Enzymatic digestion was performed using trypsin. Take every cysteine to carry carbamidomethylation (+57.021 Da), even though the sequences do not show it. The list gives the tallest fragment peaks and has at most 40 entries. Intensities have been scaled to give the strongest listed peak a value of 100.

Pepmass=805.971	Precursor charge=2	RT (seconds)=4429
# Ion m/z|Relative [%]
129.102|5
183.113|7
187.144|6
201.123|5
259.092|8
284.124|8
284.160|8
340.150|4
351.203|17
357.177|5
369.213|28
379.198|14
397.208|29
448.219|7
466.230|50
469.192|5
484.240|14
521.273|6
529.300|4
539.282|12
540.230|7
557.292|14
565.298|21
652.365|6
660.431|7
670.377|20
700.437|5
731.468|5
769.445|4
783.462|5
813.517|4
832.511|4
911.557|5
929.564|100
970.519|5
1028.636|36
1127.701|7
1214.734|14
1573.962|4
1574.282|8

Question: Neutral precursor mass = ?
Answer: 1609.927 Da, calculated as (m/z − 1.00728) × 2.

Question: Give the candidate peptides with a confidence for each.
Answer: [Gln->pyro-Glu]-QATISVVPTASSLIIK (prob. 0.99)

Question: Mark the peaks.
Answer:
  660.431 y6
  731.468 y7
  832.511 y8
  929.564 y9
  1028.636 y10
  1127.701 y11
  1214.734 y12
  284.124 b3
  397.208 b4
  484.240 b5
  129.102 y1-H2O
  911.557 y9-H2O
  379.198 b4-H2O
  466.230 b5-H2O
  565.298 b6-H2O
  369.213 a4
  183.113 int IS-H2O
  201.123 int IS
  357.177 int PTAS
  557.292 int PTASSL

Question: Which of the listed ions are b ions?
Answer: b3, b4 and b5.

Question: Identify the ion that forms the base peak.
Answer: At m/z 929.564: y9, corresponding to the last 9 residues (PTASSLIIK), charge 1+.

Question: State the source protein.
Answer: Large ribosomal subunit protein uL11 (G4V9G5), residues 68 to 83.